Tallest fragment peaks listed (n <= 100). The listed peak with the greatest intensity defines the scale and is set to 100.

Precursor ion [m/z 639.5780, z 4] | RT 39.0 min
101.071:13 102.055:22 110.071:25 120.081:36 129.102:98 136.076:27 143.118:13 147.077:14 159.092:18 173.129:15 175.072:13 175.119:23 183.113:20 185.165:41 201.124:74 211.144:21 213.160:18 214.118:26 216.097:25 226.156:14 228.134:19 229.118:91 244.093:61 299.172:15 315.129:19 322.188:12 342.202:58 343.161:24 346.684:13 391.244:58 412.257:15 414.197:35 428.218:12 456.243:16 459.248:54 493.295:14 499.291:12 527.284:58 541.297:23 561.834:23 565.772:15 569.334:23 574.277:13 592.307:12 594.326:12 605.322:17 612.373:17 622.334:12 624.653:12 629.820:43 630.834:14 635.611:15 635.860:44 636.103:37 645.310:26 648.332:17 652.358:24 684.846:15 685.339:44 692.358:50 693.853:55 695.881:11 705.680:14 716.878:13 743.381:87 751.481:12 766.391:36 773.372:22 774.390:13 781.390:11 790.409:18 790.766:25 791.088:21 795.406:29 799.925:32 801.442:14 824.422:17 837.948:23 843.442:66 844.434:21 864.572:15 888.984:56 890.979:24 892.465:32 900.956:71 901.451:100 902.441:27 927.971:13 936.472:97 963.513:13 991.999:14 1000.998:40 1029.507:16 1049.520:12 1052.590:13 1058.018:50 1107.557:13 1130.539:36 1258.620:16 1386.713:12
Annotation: y1 +R = 175.119; y2 +F = 322.188; y3 +H = 459.248; y4 +D = 574.277; y5 +A = 645.310; y6 +Q = 773.372; y9 +TQQ = 1130.539; y9²⁺ = 565.772; y10 +K = 1258.620; y10²⁺ = 629.820; y11²⁺ +Q = 693.853; y12²⁺ +V = 743.381; y13²⁺ +L = 799.925; y14²⁺ +S = 843.442; y15²⁺ +D = 900.956; y16²⁺ +A = 936.472; y16³⁺ = 624.653; y17²⁺ +E = 1000.998; y18²⁺ +N = 1058.018; y18³⁺ = 705.680; y19²⁺ +V = 1107.557; b2 +LD = 229.118; b3 +I = 342.202; y11-H2O²⁺ = 684.846; y11-NH3²⁺ = 685.339; y16-NH3²⁺ = 927.971; y17-H2O²⁺ = 991.999; a2 = 201.124; internal IV-CO = 185.165; internal IV = 213.160; internal VN = 214.118; internal NE-CO = 216.097; internal VQ = 228.134; internal NE = 244.093; internal NEA = 315.129; internal VNE = 343.161; internal VNEA = 414.197; internal IVNE = 456.243; imm. Q = 101.071; imm. E = 102.055; imm. H = 110.071; imm. F = 120.081; y15²⁺+i = 901.451
Call: LDIVNEADSLVQKTQQQADHFR
Certainty: 99%
Matched intensity: 55%; Cleavages seen: 18 of 21; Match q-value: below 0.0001; Protein: Uncharacterized protein (Amuc_0164, B2ULW4); Residues the ladder does not order: L1-D2, T14-Q16

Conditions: The sample is from Akkermansia muciniphila ATCC BAA-835. Sample conditions: strain: MucT (ATCC BAA-835); material: cells; medium: basal medium; treatment: vehicle control; time: 21 h. Proteolysis was carried out with trypsin. Acquired on Orbitrap Exploris 480 with HCD.